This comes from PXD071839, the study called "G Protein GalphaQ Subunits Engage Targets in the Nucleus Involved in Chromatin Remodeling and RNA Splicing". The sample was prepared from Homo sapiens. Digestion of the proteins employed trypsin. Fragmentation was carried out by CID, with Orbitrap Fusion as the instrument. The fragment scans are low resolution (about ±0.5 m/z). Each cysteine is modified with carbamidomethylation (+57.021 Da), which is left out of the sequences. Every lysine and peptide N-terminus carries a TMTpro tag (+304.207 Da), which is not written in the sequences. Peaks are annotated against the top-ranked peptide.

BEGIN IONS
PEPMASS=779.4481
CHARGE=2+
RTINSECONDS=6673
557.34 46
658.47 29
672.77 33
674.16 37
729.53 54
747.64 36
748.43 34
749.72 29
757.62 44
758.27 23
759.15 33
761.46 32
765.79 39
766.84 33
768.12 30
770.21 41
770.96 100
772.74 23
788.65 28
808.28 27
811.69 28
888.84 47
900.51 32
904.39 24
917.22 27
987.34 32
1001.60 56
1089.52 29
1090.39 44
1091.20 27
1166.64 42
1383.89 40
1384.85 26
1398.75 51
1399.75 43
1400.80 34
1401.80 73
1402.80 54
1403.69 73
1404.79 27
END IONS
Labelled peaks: y5 = 557.34; y6 +T = 658.47; y11 = 1166.64; b4 = 674.16; b6 +IL = 900.51; b7 +T = 1001.60; b11 = 1383.89; precursor-H2O 2+ = 770.21; b11 M+1 = 1384.85
Best hit: SGPQILTPLGDR (very strong)
Chemical formula: C62[13C]7H117N17[15N]2O21
Precursor error: -2.0 ppm
Share of listed intensity explained: 22%
Taxon: Homo sapiens